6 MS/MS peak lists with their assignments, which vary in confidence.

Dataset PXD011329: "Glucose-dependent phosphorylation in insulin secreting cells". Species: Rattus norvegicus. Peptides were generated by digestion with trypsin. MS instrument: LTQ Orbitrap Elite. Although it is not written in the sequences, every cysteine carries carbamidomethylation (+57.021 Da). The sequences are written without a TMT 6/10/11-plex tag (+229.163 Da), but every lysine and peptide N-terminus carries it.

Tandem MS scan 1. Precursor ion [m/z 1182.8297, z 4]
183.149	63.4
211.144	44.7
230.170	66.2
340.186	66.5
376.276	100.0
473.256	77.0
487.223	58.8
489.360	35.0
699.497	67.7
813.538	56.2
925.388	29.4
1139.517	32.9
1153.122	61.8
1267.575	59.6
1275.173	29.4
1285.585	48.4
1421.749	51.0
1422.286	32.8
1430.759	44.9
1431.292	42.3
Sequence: SSS[Phospho]PTS[Phospho]SLTQPIEM[Oxidation]PTLSSSPTEERPTVGPGQQDNPLLK
Conf.: doubtful, 15%
Could also be: SSS[Phospho]PTSS[Phospho]LTQPIEM[Oxidation]PTLSSSPTEERPTVGPGQQDNPLLK [doubtful, 10%]; SSS[Phospho]PT[Phospho]SSLTQPIEM[Oxidation]PTLSSSPTEERPTVGPGQQDNPLLK [doubtful, 5%]; other [leaning, 70%]
The fragments leave the site open.
Fragment assignments under the best match: y1 at 376.276 | y2 at 489.360 | y4 at 699.497 | y5 at 813.538 | y19++ at 1153.122 | y25-NH3++ at 1430.759 | b3-H3PO4 at 473.256 | b7-H3PO4 at 925.388 | b9-H3PO4 at 1139.517 | b10-H3PO4 at 1267.575 | internal-PI-CO at 183.149 | internal-PI at 211.144 | internal-PIE at 340.186 | internal-PIEM[Oxidation] at 487.223 | tag ion at 230.170

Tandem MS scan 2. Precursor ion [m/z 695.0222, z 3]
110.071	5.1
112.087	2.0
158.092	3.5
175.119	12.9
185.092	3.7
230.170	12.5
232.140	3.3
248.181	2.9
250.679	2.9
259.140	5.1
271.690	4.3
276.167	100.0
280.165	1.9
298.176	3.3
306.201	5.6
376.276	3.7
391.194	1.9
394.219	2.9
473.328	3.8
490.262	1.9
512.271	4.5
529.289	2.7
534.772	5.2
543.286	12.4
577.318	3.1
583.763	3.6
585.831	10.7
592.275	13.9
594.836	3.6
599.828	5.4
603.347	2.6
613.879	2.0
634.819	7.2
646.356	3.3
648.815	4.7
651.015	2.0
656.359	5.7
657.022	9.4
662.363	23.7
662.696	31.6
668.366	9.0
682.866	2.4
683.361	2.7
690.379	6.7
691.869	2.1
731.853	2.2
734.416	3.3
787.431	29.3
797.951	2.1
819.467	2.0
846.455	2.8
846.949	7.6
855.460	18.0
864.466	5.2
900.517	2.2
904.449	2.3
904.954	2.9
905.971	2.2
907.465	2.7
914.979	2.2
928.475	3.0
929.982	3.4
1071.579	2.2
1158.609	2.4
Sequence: RRS[Phospho]ESSGNLPSIVDTR
Conf.: leaning, 80%
Could also be: RRSES[Phospho]SGNLPSIVDTR [doubtful, 15%]
The fragments leave the site open.
Protein: A-kinase anchor protein 1, mitochondrial (Akap1, O88884) | Protein positions: 99-114
Fragment assignments under the best match: y1 at 175.119 | y2 at 276.167 | y3 at 391.194 | y4 at 490.262 | y5 at 603.347 | y6 at 690.379 | y7 at 787.431 | y7++ at 394.219 | y8 at 900.517 | y10 at 1071.579 | y11 at 1158.609 | b2++ at 271.690 | b8++ at 592.275 | b9++ at 648.815 | b14++ at 904.449 | y1-NH3 at 158.092 | y2-NH3 at 259.140 | b3-H3PO4++ at 306.201 | b8-H3PO4++ at 543.286 | b8-NH3++ at 583.763 | b9-H3PO4++ at 599.828 | b11-H3PO4++ at 691.869 | b11-H2O++ at 731.853 | b13-H3PO4++ at 797.951 | b14-H3PO4++ at 855.460 | prec-H3PO4+++ at 662.363 | internal-PS at 185.092 | internal-LPS-H2O at 280.165 | internal-LPS at 298.176 | internal-PSIVD at 512.271 | immonium R-NH3 at 112.087 | tag ion at 230.170 | prec-H3PO4+++ 13C at 662.696 | b14++ 13C at 904.954

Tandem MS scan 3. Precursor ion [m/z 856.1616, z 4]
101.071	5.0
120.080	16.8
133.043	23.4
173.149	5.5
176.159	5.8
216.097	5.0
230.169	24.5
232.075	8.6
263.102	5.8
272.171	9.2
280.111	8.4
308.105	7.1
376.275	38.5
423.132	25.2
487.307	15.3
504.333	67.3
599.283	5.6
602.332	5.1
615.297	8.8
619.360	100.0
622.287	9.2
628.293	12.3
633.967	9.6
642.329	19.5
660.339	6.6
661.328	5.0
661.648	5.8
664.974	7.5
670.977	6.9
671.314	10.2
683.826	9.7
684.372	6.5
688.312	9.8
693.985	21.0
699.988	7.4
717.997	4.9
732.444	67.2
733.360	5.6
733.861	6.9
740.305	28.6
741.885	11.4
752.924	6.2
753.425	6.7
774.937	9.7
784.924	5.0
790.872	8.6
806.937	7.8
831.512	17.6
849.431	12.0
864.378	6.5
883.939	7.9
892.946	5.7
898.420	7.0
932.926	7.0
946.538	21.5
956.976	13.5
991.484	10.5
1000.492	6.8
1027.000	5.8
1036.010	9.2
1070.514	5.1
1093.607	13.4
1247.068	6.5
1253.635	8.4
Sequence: S[Phospho]VEDVRPHHVDTNSQSACFDVIDQK
Conf.: confident, 99%
Modifications: phosphorylation on S1 | Monoisotopic mass: 3420.6175 Da
Fragment assignments: y1 at 376.275 | y2 at 504.333 | y3 at 619.360 | y4 at 732.444 | y5 at 831.512 | y6 at 946.538 | y7 at 1093.607 | y8 at 1253.635 | b4 at 740.305 | b8++ at 615.297 | b9++ at 683.826 | b10++ at 733.360 | b11++ at 790.872 | b13++ at 898.420 | b13+++ at 599.283 | b14+++ at 628.293 | b15+++ at 670.977 | b16+++ at 699.988 | b20+++ at 864.378 | y2-NH3 at 487.307 | y3-NH3 at 602.332 | b4-H3PO4 at 642.329 | b10-H3PO4++ at 684.372 | b11-H3PO4++ at 741.885 | b13-H3PO4++ at 849.431 | b14-H3PO4++ at 892.946 | b14-H2O++ at 932.926 | b15-H3PO4++ at 956.976 | b16-H3PO4++ at 1000.492 | b17-H3PO4++ at 1036.010 | b20-H3PO4++ at 1247.068 | internal-TN at 216.097 | internal-AC at 232.075 | internal-FD at 263.102 | internal-CF-CO at 280.111 | internal-CF at 308.105 | internal-CFD at 423.132 | immonium Q at 101.071 | immonium F at 120.080 | immonium C(cam) at 133.043 | tag ion at 230.169 | b15+++ 13C at 671.314 | b10++ 13C at 733.861

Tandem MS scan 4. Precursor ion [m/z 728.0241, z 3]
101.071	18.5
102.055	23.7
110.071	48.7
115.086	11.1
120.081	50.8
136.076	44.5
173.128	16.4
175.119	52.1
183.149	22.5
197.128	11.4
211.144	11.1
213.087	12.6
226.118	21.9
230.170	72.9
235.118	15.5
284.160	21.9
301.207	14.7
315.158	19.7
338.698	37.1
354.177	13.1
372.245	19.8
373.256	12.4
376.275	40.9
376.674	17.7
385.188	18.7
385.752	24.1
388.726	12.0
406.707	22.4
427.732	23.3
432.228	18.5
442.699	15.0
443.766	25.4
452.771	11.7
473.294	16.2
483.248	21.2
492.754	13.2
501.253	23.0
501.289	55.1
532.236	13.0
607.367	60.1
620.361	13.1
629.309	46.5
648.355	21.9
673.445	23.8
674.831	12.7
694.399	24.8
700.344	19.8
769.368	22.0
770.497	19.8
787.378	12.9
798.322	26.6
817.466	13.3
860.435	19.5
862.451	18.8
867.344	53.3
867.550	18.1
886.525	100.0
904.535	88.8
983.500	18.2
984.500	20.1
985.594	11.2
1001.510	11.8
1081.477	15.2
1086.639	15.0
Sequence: SDS[Phospho]QASLTVPLS[Phospho]PHVVR
Conf.: confident, 98%
Modifications: phosphorylation on S3 and phosphorylation on S12 | Monoisotopic mass: 2181.0435 Da | Protein: SMCR8-C9orf72 complex subunit (Smcr8, D3ZJR6) | Protein positions: 486-502
Fragment assignments: y1 at 175.119 | y3 at 373.256 | y5 at 607.367 | y8 at 984.500 | y8++ at 492.754 | b2 at 432.228 | b5 at 798.322 | y6-H3PO4++ at 338.698 | y8-H3PO4 at 886.525 | y8-H3PO4++ at 443.766 | y9-H3PO4 at 985.594 | y10-H3PO4 at 1086.639 | b3-H3PO4 at 501.253 | b4-H3PO4 at 629.309 | b5-H3PO4 at 700.344 | b6-H3PO4 at 787.378 | b6-H2O at 867.344 | b8-H3PO4 at 1001.510 | b8-H2O at 1081.477 | immonium Q at 101.071 | immonium H at 110.071 | tag ion at 230.170

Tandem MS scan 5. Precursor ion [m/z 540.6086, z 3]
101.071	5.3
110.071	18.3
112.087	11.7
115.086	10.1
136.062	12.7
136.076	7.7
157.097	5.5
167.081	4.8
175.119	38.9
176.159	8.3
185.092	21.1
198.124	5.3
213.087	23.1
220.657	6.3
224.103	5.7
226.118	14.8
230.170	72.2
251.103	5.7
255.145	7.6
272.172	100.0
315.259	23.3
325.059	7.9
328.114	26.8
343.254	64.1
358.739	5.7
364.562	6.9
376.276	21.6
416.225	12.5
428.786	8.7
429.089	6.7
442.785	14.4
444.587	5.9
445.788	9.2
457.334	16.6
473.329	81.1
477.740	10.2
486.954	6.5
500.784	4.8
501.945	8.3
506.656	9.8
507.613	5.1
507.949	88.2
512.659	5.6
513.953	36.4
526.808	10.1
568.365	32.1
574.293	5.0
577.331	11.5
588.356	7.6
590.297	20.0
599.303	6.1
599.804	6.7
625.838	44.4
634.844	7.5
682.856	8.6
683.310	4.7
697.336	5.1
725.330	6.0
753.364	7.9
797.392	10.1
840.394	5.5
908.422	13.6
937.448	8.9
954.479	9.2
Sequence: LPQPSSGRES[Phospho]PR
Conf.: fairly confident, 90%
Modifications: phosphorylation on S10 | Monoisotopic mass: 1618.8031 Da
Fragment assignments: y1 at 175.119 | y2 at 272.172 | b1 at 343.254 | b3 at 568.365 | b8++ at 526.808 | y2-NH3 at 255.145 | y9-H3PO4 at 954.479 | y9-H3PO4++ at 477.740 | y11-H3PO4++ at 590.297 | b10-H3PO4++ at 625.838 | a1 at 315.259 | prec-H3PO4+++ at 507.949 | internal-PS-CO at 157.097 | internal-PS-H2O at 167.081 | internal-PS at 185.092 | internal-PQ-CO at 198.124 | internal-PQ at 226.118 | immonium Q at 101.071 | immonium R-NH3 at 112.087 | tag ion at 230.170

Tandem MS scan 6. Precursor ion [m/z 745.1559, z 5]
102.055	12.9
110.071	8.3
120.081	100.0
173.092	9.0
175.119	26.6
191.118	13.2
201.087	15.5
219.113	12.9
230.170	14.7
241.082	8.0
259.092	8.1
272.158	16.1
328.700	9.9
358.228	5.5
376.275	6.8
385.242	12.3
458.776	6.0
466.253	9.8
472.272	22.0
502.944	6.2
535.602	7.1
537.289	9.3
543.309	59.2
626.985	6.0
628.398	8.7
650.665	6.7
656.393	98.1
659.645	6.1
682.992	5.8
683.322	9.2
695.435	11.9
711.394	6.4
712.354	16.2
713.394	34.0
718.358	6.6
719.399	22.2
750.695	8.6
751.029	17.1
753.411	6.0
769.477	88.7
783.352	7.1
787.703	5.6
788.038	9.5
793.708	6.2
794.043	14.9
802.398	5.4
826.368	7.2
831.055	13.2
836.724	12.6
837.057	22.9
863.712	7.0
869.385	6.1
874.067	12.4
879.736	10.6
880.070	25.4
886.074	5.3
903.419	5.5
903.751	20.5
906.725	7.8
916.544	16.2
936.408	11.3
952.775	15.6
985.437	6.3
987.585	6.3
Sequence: QNALLFAEEEDGEAGAEDKRS[Phospho]QEEAPGHR
Conf.: confident, 99%
Modifications: phosphorylation on S21 | Monoisotopic mass: 3720.7423 Da | Protein: Neurosecretory protein VGF (Vgf, P20156) | Protein positions: 403-431
Fragment assignments: y1 at 175.119 | y4 at 466.253 | y5 at 537.289 | y11++ at 802.398 | y16+++ at 682.992 | y19+++ at 783.352 | y20+++ at 826.368 | y21+++ at 869.385 | b1 at 358.228 | b2 at 472.272 | b3 at 543.309 | b4 at 656.393 | b5 at 769.477 | b6 at 916.544 | b7 at 987.585 | y11-H3PO4++ at 753.411 | a4 at 628.398 | internal-AE-CO at 173.092 | internal-FA-CO at 191.118 | internal-AE at 201.087 | internal-FA at 219.113 | internal-EE-H2O at 241.082 | internal-EE at 259.092 | immonium E at 102.055 | immonium H at 110.071 | immonium F at 120.081 | tag ion at 230.170 | y16+++ 13C at 683.322